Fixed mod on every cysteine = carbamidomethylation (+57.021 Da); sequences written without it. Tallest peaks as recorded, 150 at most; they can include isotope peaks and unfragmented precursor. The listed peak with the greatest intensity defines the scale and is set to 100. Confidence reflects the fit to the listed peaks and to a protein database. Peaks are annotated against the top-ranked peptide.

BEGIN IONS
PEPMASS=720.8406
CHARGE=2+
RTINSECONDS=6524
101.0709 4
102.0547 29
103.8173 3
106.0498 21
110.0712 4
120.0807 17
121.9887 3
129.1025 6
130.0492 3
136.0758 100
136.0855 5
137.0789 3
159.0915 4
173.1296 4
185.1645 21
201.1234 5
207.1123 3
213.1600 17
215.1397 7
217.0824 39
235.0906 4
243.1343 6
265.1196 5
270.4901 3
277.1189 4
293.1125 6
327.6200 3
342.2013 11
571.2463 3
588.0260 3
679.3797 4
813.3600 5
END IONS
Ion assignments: 106.0498 -> y1 +S, 235.0906 -> y2 +E, 213.1600 -> b2 +IV, 342.2013 -> b3 +E, 217.0824 -> y2-H2O, 185.1645 -> a2, 173.1296 -> internal LS-CO, 201.1234 -> internal LS, 215.1397 -> internal EL-CO, 243.1343 -> internal EL, 265.1196 -> internal YE-CO, 293.1125 -> internal YE, 102.0547 -> immonium E, 136.0758 -> immonium Y, 137.0789 -> immonium Y 13C
Putative IDs:
  IVELSSLDDAYES - 90%
Modified residues: none
Elemental formula: C62H97N13O26
Error: -0.1 ppm
Share of listed intensity explained: 78%
Cleavages seen: 4 of 12
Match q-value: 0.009

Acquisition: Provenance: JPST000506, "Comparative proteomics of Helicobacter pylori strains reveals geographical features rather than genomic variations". Sample details: organism: Helicobacter pylori. The proteins underwent trypsin digestion.